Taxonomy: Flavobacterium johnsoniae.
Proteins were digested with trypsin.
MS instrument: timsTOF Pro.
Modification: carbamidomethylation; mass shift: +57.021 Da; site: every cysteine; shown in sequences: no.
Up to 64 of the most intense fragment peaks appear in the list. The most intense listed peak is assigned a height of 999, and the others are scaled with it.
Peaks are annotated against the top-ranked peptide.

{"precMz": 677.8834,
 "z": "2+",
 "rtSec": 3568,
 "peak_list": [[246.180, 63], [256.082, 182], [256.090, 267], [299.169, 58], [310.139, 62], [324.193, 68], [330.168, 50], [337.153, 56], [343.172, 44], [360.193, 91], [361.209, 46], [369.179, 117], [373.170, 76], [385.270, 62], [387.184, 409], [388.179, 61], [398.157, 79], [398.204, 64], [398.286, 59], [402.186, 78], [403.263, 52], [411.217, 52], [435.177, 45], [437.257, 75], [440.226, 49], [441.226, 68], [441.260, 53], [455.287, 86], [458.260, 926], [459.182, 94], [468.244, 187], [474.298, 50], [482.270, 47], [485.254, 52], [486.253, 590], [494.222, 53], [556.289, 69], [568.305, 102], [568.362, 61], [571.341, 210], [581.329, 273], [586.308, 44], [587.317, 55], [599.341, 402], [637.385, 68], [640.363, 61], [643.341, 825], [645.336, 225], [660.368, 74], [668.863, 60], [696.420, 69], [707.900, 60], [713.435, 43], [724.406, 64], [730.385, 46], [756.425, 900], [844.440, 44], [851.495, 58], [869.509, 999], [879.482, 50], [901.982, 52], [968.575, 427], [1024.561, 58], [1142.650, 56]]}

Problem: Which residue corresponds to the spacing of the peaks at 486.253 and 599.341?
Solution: Difference 113.088, in line with leucine or isoleucine (L/I) (residue mass 113.084).

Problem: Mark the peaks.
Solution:
869.509 y_8
458.260 y_4
756.425 y_7
643.341 y_6
486.253 b_5
968.575 y_9
387.184 b_4
599.341 b_6
581.329 b_6-H2O
256.090 b_3-H2O
571.341 a_6
468.244 b_5-H2O
369.179 b_4-H2O
568.305 y_5-H2O
455.287 EIVL internal
441.226 y_4-NH3
246.180 y_2
640.363 y_12-H2O++
299.169 IGQ internal
851.495 y_8-H2O
879.482 b_9-H2O
361.209 y_3
586.308 y_5

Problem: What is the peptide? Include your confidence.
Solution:
1. GSEIVLIGQPDVK	99%

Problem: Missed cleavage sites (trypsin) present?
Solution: Count: 0.